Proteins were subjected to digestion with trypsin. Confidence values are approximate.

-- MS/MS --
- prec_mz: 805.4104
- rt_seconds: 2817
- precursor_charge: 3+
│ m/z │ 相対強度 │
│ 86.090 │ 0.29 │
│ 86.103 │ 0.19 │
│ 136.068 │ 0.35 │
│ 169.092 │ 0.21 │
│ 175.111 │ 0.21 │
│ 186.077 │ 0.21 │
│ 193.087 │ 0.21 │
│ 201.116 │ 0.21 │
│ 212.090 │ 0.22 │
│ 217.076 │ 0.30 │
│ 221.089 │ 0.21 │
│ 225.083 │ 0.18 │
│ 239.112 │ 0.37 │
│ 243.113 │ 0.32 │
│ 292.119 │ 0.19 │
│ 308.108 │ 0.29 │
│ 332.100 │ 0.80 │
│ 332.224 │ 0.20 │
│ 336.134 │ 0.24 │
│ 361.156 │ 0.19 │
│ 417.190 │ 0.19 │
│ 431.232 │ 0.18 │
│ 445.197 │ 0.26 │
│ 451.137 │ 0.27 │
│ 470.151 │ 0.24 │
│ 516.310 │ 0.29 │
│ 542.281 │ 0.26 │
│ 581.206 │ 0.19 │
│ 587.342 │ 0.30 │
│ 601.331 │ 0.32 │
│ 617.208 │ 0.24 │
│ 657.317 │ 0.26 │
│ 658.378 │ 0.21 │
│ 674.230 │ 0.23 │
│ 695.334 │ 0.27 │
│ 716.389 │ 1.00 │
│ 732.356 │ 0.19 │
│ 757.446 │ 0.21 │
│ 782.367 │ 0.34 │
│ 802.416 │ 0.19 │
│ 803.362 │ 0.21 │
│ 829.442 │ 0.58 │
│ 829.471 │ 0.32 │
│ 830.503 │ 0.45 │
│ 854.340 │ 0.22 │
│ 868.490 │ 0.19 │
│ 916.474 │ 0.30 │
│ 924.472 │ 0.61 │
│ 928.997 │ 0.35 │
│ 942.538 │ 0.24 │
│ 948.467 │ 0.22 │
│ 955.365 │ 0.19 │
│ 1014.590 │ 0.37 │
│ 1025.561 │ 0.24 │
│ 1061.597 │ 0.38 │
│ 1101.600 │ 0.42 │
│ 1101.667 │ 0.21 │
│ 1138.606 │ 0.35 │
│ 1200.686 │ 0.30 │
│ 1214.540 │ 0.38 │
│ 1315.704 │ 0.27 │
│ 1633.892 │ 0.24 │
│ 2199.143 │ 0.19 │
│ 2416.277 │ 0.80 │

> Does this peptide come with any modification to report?
Yep: carbamidomethylation on K14.

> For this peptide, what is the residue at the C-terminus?
R = arginine.

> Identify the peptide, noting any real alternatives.
SEDIIHSFGIDVSK[+57.0215]IEAVIER (highly likely, 90%)

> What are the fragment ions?
217.076 = b2, 445.197 = b4, 516.310 = y4, 587.342 = y5, 657.317 = b12(2+), 695.334 = b6, 716.389 = y6, 782.367 = b7, 829.471 = y7, 928.997 = y16(2+), 1014.590 = y8, 1101.600 = y9, 1200.686 = y10, 1214.540 = b11, 1315.704 = y11

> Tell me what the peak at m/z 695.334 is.
The peak at m/z 695.334 is assigned to b6, which represents the first 6 residues (SEDIIH), charge 1+.

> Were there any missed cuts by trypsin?
Count: 0.

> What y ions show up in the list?
y4, y5, y6, y7, y8, y9, y10, y11 and y16.

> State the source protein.
Neuraminyllactose-binding hemagglutinin (F7209_04340, A0ABD6HTK0, Helicobacter pylori), residues 162 to 182.